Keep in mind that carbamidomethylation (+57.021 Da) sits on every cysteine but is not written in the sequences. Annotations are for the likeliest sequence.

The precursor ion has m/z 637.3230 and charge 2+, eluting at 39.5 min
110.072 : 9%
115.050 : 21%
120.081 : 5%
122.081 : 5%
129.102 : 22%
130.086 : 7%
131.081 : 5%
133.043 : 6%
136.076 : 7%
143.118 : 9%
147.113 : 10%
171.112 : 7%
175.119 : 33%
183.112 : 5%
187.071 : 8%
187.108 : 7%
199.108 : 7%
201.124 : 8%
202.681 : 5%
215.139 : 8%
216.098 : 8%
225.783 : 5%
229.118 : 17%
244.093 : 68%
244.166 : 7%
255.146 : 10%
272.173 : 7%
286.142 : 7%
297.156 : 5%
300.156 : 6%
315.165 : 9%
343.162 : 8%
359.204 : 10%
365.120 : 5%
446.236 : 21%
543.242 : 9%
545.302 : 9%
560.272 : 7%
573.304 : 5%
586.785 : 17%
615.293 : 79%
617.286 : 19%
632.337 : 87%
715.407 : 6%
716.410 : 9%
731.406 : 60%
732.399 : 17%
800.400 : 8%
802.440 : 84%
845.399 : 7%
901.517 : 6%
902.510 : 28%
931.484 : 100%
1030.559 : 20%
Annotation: y1+ +R = 175.119; y2+ +P = 272.173; y3+ +S = 359.204; y4+ +S = 446.236; y5+ +V = 545.302; y6+ +S = 632.337; y7+ +V = 731.406; y8+ +A = 802.440; y9+ +E = 931.484; y10+ +V = 1030.559; b2+ +GG = 115.050; b3+ +E = 244.093; b4+ +V = 343.162; b6+ +EA = 543.242; y2-NH3+ = 255.146; a3+ = 216.098; a4+ = 315.165; internal-AV-CO = 143.118; internal-AV = 171.112; internal-GE = 187.071; internal-VS = 187.108; internal-EV-CO = 201.124; internal-EV = 229.118; internal-GEV = 286.142; internal-VEA = 300.156
Ranked matches:
  GGEVEAVSVSSPR (secure, 99%)
Modifications: none
Calculated mass: 1272.6310 Da
Matched intensity: 66%
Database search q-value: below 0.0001
Protein's organism: Solanum lycopersicum
Precursor neutral mass: 1272.631 Da

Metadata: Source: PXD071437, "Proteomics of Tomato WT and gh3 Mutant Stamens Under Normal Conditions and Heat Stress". Sample species: Solanum lycopersicum. Sample conditions: strain: Micro-Tom; material: stamens from 10 mm floral buds. The enzyme used for digestion was trypsin. The experiment used Q Exactive as its mass spectrometer.